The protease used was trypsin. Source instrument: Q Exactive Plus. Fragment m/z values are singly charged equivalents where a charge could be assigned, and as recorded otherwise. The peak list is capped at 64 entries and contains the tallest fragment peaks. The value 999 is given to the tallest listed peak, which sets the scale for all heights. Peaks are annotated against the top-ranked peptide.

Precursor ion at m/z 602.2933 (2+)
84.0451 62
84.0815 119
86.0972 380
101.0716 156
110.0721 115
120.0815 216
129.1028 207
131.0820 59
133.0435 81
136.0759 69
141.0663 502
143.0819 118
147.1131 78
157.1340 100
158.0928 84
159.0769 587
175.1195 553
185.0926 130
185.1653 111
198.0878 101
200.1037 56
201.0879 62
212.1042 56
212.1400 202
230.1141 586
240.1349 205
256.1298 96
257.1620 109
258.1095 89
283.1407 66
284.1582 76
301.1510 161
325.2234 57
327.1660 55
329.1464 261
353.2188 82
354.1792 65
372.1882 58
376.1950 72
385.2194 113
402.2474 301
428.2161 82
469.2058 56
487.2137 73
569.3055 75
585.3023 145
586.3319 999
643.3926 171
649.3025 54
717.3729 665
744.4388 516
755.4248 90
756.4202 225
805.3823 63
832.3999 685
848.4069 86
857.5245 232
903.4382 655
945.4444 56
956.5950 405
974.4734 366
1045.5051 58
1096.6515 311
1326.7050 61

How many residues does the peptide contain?
Length: 12 residues.

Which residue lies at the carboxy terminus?
R, that is, arginine.

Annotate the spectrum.
y1 175.12, y3 376.20, y5 586.33, y6 717.37, y7 832.40, y8 903.44, y9 974.47, y10 1045.51, b2 159.08, b3 230.11, b4 301.15, b5 372.19, b6 487.21, y1-NH3 158.09, y5-NH3 569.31, b2-H2O 141.07, b3-H2O 212.10, b4-H2O 283.14, b5-H2O 354.18, b6-H2O 469.21, a2 131.08, int(AA) 143.08, int(GAA) 200.10, int(AAD) 258.11, int(AAAD) 329.15, imm. L/I 86.10

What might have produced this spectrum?
TGAAADMPLSNR - very high